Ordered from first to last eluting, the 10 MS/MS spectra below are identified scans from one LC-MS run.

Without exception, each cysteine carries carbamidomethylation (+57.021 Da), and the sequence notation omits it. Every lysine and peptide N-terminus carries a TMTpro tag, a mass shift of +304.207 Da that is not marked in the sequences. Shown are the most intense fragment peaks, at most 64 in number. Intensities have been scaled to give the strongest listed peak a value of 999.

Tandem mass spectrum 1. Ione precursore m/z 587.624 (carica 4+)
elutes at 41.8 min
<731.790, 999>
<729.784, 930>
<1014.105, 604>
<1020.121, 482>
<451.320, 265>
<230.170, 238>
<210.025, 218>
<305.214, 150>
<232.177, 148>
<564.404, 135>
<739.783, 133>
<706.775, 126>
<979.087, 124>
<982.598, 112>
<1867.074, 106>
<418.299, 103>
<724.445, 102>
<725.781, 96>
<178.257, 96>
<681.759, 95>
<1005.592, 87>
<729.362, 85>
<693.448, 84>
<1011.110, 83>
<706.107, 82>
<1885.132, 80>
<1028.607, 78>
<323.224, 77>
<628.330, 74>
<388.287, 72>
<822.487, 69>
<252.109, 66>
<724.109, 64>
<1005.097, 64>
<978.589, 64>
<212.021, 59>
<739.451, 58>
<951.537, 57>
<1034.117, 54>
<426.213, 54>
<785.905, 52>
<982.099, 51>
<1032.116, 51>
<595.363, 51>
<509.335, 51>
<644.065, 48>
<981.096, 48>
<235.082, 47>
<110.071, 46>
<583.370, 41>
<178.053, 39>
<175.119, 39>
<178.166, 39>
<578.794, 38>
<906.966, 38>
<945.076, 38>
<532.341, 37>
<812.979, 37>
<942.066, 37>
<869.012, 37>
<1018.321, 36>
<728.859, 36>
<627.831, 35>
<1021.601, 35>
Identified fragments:
* 305.214 = intact tag
* 418.299 = b1
* 451.320 = y1
* 509.335 = b5 3+
* 532.341 = b2
* 564.404 = y2
* 583.370 = precursor-NH3 4+
* 595.363 = b7 3+
* 644.065 = y8 3+
* 693.448 = y3
* 822.487 = y4
* 951.537 = y5
Ranked matches:
1) LNKKEEELK	90%
Molecular formula: C81[13C]28H187N17[15N]8O29; Taxon: Mus musculus; Residues the ladder does not order: none

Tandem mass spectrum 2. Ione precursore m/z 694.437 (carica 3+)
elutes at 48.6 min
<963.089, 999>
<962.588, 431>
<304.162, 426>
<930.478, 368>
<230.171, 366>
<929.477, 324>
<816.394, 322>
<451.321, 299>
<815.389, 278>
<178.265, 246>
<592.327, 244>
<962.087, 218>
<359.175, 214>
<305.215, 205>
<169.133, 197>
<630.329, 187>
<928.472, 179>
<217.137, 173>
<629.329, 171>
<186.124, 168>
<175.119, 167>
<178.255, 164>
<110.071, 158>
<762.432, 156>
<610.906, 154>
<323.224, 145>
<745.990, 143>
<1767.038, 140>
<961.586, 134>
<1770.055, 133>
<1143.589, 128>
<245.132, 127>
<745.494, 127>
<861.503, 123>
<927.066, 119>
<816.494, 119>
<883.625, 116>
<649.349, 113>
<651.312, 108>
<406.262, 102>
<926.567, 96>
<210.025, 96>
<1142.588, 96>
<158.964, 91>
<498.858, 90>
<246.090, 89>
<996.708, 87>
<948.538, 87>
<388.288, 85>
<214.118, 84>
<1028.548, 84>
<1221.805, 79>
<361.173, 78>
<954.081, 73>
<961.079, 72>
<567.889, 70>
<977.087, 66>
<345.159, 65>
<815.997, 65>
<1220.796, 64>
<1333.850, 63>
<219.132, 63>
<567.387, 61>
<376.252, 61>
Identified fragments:
* 110.071 = Imm-H
* 305.215 = intact tag
* 406.262 = b1
* 451.321 = y1
* 498.858 = y3 2+
* 567.387 = y4 2+
* 567.889 = y4 2+ isotope
* 592.327 = b3
* 610.906 = y5 2+
* 649.349 = b4
* 745.494 = y8 2+
* 745.990 = y8 2+ isotope
* 762.432 = b5
* 815.997 = b10 2+
* 816.494 = b10 2+ isotope
* 861.503 = b6
* 883.625 = y2
* 948.538 = b7
* 996.708 = y3
* 1220.796 = y5
* 1221.805 = y5 isotope
Ranked matches:
1) TADGIVSHLKK	99%
Molecular formula: C75[13C]21H164N18[15N]6O25; Taxon: Mus musculus; Residues the ladder does not order: A2-D3

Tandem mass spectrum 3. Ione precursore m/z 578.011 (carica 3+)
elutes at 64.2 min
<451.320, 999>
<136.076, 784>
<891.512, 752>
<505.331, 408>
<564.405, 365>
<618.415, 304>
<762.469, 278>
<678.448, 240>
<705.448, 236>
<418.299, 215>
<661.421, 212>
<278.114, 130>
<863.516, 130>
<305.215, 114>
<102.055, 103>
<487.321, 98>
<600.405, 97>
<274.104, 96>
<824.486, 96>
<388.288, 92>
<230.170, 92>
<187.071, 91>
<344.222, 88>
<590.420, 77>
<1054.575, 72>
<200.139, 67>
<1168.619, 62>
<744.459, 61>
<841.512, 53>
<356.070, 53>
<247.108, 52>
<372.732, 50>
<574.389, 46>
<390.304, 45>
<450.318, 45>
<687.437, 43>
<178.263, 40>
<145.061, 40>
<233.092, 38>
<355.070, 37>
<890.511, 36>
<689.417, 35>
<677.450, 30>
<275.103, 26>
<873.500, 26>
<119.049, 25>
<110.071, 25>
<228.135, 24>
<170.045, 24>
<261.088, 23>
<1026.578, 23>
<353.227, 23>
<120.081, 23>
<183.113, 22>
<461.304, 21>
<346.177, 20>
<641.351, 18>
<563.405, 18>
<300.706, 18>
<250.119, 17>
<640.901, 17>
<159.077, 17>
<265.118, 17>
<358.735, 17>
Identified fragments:
* 102.055 = Imm-E
* 136.076 = Imm-Y
* 145.061 = SG internal
* 159.077 = GE-CO internal
* 187.071 = GE internal
* 200.139 = NL-CO internal
* 228.135 = NL internal
* 250.119 = YN-CO internal
* 274.104 = SGE internal
* 278.114 = YN internal
* 305.215 = intact tag
* 390.304 = a1
* 418.299 = b1
* 451.320 = y1
* 487.321 = b2-H2O
* 505.331 = b2
* 564.405 = y2
* 590.420 = a3
* 600.405 = b3-H2O
* 618.415 = b3
* 661.421 = y3-NH3
* 677.450 = a4
* 678.448 = y3
* 687.437 = b4-H2O
* 705.448 = b4
* 744.459 = b5-H2O
* 762.469 = b5
* 824.486 = y4-NH3
* 841.512 = y4
* 863.516 = a6
* 873.500 = b6-H2O
* 891.512 = b6
* 1026.578 = a7
* 1054.575 = b7
* 1168.619 = b8
Ranked matches:
1) LSISGEYNLK	99%
Molecular formula: C66[13C]14H132N14[15N]4O23; Residues the ladder does not order: none

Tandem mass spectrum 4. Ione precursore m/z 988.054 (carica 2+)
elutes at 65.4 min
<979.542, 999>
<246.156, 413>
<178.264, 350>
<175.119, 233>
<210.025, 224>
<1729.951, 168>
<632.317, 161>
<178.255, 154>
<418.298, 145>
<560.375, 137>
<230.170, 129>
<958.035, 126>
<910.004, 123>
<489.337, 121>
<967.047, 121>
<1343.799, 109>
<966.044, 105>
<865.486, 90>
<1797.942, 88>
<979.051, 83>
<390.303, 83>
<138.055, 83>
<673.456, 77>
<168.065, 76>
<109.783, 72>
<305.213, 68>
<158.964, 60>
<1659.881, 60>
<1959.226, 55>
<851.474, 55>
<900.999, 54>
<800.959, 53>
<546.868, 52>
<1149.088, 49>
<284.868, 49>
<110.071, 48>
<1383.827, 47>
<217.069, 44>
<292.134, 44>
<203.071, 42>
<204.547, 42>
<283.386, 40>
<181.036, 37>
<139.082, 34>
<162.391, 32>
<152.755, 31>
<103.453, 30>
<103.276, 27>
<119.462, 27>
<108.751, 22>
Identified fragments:
* 175.119 = y1
* 246.156 = y2
* 305.213 = intact tag
* 390.303 = a1
* 418.298 = b1
* 489.337 = b2
* 560.375 = b3
* 632.317 = y5
* 673.456 = b4
* 800.959 = b13 2+
* 865.486 = b14 2+
* 900.999 = b15 2+
* 979.051 = precursor-H2O 2+
* 979.542 = precursor-NH3 2+
* 1343.799 = b11
* 1729.951 = b14
Ranked matches:
1) LAALTAGGRVEWAEAR	99%
Molecular formula: C81[13C]7H144N24[15N]2O25; Taxon: Mus musculus; Residues the ladder does not order: T5-E11, W12-A13

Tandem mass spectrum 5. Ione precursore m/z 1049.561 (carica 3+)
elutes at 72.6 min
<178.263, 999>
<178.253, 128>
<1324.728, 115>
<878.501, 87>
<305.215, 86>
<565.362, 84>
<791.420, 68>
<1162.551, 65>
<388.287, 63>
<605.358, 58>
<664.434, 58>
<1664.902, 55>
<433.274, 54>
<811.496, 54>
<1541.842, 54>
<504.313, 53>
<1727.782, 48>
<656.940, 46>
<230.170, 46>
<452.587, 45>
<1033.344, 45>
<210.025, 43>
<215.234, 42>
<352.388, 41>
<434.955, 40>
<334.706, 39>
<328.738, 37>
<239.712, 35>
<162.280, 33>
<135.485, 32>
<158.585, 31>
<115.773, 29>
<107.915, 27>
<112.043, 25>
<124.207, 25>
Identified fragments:
* 305.215 = intact tag
* 433.274 = b1
* 504.313 = b2
* 565.362 = y2
* 605.358 = b3
* 664.434 = y3
* 791.420 = b5
* 811.496 = y4
* 1162.551 = b8
* 1324.728 = y9
Ranked matches:
1) QATEGPCNMPKPGMLDFVNK	90%
Molecular formula: C119[13C]21H227N29[15N]6O39S3; Taxon: Mus musculus; Residues the ladder does not order: E4-G5, P6-N8, M9-K11, P12-D16, N19-K20

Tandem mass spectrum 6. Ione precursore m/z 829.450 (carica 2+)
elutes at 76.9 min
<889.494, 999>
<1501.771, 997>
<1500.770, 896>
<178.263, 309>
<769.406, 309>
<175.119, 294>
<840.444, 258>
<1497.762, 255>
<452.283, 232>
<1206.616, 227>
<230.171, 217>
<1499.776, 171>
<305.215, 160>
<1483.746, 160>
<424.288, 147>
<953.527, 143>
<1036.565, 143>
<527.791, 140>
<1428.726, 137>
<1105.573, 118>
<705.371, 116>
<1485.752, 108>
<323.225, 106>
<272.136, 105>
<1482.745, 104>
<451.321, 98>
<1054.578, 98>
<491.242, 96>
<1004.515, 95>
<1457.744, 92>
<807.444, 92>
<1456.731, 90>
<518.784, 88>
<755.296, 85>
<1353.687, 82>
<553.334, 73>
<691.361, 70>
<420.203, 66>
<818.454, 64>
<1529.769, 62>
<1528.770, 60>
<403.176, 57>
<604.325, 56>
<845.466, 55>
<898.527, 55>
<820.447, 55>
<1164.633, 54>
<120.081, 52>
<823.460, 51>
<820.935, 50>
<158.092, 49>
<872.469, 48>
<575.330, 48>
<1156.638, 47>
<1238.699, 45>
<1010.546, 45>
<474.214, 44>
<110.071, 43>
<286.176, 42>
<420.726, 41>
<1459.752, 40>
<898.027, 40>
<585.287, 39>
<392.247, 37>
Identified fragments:
* 120.081 = Imm-F
* 158.092 = y1-NH3
* 175.119 = y1
* 272.136 = y2-NH3
* 286.176 = AIT internal
* 305.215 = intact tag
* 403.176 = y3-NH3
* 420.203 = y3
* 424.288 = a1
* 452.283 = b1
* 474.214 = y4-NH3
* 491.242 = y4
* 553.334 = b2
* 604.325 = y5
* 705.371 = y6
* 769.406 = b4
* 818.454 = y7
* 820.447 = precursor-H2O 2+
* 820.935 = precursor-NH3 2+
* 840.444 = b5
* 872.469 = y8-NH3
* 889.494 = y8
* 953.527 = b6
* 1004.515 = y9
* 1036.565 = b7-H2O
* 1054.578 = b7
* 1105.573 = y10
* 1206.616 = y11
* 1238.699 = b9
Ranked matches:
1) FTTDAITLAMNR	99%
Molecular formula: C66[13C]7H121N17[15N]2O22S; Taxon: Mus musculus; Residues the ladder does not order: M10-N11

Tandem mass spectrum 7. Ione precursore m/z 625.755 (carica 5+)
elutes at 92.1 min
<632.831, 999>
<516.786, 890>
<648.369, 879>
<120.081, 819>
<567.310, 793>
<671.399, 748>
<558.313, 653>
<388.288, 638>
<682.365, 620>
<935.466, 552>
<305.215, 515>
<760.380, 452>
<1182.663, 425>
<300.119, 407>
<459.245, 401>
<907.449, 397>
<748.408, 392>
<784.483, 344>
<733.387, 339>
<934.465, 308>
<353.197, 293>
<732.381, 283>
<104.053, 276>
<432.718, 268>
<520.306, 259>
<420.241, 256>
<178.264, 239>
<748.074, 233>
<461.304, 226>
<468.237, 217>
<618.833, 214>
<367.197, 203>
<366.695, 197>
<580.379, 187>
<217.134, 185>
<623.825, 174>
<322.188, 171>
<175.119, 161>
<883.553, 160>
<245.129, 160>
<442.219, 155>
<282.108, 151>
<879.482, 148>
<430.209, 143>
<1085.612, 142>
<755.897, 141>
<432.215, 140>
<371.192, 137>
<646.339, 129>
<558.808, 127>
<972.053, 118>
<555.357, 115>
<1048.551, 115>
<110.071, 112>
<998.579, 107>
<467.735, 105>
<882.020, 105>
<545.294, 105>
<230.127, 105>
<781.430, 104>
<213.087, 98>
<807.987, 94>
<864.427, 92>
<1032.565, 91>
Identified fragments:
* 104.053 = Imm-M
* 110.071 = Imm-H
* 120.081 = Imm-F
* 175.119 = y1
* 230.127 = y3 2+
* 282.108 = PSD-H2O internal
* 300.119 = PSD internal
* 305.215 = intact tag
* 322.188 = y2
* 353.197 = b3 2+
* 442.219 = y3-NH3
* 459.245 = y3
* 516.786 = b6 2+
* 558.313 = y4
* 567.310 = b7 2+
* 580.379 = FK internal
* 623.825 = b8-H2O 2+
* 632.831 = b8 2+
* 648.369 = b11 3+
* 671.399 = y5
* 682.365 = b9 2+
* 748.074 = b14 3+
* 748.408 = b14 3+ isotope
* 755.897 = b10 2+
* 784.483 = y6
* 807.987 = y11 2+
* 883.553 = y7
* 972.053 = b11 2+
* 998.579 = y8
* 1032.565 = b6
* 1085.612 = y9
* 1182.663 = y10
Ranked matches:
1) REDIVDTMVFKPSDVLLVHFR	99%
Molecular formula: C130[13C]14H232N32[15N]4O38S; Taxon: Mus musculus; Residues the ladder does not order: R1-D3, I4-D6

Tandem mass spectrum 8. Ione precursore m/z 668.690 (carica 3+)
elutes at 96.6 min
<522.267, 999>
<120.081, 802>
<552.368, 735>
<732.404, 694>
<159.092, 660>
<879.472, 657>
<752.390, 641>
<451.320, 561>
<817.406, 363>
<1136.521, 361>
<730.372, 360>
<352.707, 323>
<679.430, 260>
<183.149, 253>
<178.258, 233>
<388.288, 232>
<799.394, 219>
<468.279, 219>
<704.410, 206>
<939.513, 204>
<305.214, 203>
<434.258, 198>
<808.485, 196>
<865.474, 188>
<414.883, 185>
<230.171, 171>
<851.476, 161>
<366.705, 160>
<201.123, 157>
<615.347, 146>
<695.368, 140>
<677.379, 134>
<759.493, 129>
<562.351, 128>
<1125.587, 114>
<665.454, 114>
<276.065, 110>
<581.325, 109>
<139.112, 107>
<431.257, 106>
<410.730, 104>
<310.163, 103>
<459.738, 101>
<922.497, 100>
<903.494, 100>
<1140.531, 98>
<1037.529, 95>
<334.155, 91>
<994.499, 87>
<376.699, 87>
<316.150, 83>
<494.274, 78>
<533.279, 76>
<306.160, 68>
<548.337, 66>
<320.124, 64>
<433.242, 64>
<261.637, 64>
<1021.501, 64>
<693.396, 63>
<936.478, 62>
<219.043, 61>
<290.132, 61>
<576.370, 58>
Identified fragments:
* 120.081 = Imm-F
* 159.092 = Imm-W
* 305.214 = intact tag
* 494.274 = a2
* 522.267 = b2
* 677.379 = EKD internal
* 679.430 = y3
* 693.396 = MEK internal
* 704.410 = a4
* 732.404 = b4
* 851.476 = a5
* 879.472 = b5
* 939.513 = y5
* 1125.587 = y6
Ranked matches:
1) GCPIFWMEKDI	99%
Molecular formula: C80[13C]14H144N16[15N]4O23S2; Taxon: Mus musculus; Residues the ladder does not order: G1-C2, P3-I4, M7-E8, K9-I11

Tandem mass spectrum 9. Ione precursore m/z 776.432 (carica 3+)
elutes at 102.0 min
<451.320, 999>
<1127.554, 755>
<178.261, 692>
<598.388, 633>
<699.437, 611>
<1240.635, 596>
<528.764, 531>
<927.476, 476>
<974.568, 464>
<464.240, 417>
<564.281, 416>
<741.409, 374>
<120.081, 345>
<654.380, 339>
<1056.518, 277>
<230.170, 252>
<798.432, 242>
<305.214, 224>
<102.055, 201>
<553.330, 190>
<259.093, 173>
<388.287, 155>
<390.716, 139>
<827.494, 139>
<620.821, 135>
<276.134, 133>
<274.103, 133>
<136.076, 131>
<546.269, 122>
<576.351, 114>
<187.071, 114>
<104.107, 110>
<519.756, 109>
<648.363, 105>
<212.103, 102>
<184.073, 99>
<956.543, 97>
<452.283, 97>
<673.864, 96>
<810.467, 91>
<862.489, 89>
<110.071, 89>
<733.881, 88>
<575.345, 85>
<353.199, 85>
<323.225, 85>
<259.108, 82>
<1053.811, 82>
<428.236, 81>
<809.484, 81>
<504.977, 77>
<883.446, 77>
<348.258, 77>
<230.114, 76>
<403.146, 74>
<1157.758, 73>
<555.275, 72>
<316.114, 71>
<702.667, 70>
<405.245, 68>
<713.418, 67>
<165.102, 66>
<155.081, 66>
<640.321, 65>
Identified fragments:
* 102.055 = Imm-E
* 120.081 = Imm-F
* 187.071 = GE internal
* 212.103 = QT-H2O internal
* 230.114 = QT internal
* 259.093 = EE internal
* 274.103 = SGE internal
* 276.134 = FQ internal
* 305.214 = intact tag
* 316.114 = GEE internal
* 403.146 = SGEE internal
* 405.245 = y4-H2O 2+
* 451.320 = y1
* 452.283 = b1
* 553.330 = b2
* 598.388 = y2
* 654.380 = b3
* 699.437 = y3
* 713.418 = a4
* 741.409 = b4
* 798.432 = b5
* 809.484 = y4-H2O
* 810.467 = y4-NH3
* 827.494 = y4
* 927.476 = b6
* 974.568 = y5
* 1056.518 = b7
* 1127.554 = b8
* 1240.635 = b9
Ranked matches:
1) FTTSGEEALIFQTFK	99%
Molecular formula: C96[13C]14H169N19[15N]4O31; Taxon: Mus musculus; Residues the ladder does not order: none

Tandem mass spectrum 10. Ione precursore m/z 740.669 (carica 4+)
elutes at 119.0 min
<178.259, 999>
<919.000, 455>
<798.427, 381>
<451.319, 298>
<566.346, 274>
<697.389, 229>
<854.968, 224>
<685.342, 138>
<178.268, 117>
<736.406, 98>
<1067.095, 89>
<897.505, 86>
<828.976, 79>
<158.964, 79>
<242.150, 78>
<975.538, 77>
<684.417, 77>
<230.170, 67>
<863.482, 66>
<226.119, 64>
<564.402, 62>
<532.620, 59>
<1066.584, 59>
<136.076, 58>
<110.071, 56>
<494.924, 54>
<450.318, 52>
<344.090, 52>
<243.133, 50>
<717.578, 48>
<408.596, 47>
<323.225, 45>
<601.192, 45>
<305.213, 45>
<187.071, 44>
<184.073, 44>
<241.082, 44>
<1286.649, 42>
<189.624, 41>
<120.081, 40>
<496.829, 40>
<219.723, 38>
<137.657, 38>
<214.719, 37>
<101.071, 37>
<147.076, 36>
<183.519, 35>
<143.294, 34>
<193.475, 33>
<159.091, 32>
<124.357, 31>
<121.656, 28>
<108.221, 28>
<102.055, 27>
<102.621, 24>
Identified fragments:
* 101.071 = Imm-Q
* 110.071 = Imm-H
* 242.150 = QL internal
* 305.213 = intact tag
* 451.319 = y1
* 494.924 = b10 3+
* 532.620 = b11 3+
* 566.346 = y2
* 685.342 = b9 2+
* 697.389 = y3
* 736.406 = precursor-NH3 4+
* 798.427 = b11 2+
* 854.968 = b12 2+
* 897.505 = y5
* 919.000 = b13 2+
* 975.538 = b14 2+
* 1066.584 = b16-H2O 2+
Ranked matches:
1) HGDDLRQDQLILQIISLMDK	99%
Molecular formula: C117[13C]14H221N31[15N]4O39S; Taxon: Mus musculus; Residues the ladder does not order: H1-Q9, S16-L17

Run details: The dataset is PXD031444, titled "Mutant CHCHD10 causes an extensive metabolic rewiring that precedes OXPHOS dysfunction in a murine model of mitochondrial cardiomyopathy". Organism(s): Mus musculus. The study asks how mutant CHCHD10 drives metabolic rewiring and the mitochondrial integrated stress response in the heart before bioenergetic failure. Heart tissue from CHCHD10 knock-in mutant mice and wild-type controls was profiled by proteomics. The sample: material: heart. The digestion used trypsin. The instrument in this experiment was Orbitrap Fusion Lumos; ions were fragmented by HCD.